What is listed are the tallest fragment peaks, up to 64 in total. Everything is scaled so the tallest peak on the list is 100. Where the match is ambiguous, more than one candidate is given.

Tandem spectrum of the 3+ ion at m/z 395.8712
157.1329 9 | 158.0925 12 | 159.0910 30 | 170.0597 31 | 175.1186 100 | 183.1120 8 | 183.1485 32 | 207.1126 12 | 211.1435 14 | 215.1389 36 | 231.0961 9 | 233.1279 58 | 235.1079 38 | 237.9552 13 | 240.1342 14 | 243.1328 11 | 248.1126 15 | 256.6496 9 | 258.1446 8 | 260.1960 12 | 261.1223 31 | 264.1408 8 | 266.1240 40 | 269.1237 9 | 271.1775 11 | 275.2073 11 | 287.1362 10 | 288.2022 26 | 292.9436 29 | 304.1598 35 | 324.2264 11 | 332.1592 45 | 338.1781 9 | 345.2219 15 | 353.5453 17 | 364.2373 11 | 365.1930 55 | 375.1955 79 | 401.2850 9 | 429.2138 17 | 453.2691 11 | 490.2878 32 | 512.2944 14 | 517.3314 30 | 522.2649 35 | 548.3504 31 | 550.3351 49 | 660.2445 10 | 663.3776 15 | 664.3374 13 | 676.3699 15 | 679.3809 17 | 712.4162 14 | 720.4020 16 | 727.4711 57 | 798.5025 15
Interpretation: GAHVLADFAER 99%
Calculated monoisotopic mass: 1184.5938 Da
Error: -1.7 ppm
Matched intensity: 30%
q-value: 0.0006
Source protein: Glycine--tRNA ligase beta subunit (glyS, Q9I7B8)
Protein positions: 207-217
Labelled peaks: y1 +R = 175.1186 | y2 +E = 304.1598 | y3 +A = 375.1955 | y4 +F = 522.2649 | b3 +GAH = 266.1240 | b4 +V = 365.1930 | b7 +LAD = 664.3374 | y1-NH3 = 158.0925 | y2-NH3 = 287.1362 | b3-H2O = 248.1126

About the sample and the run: The biological material was derived from Pseudomonas aeruginosa PAO1. The sample: material: cells; medium: M9 minimal medium; time: 16 h (mid-log phase). Enzyme: trypsin. The instrument was Q Exactive.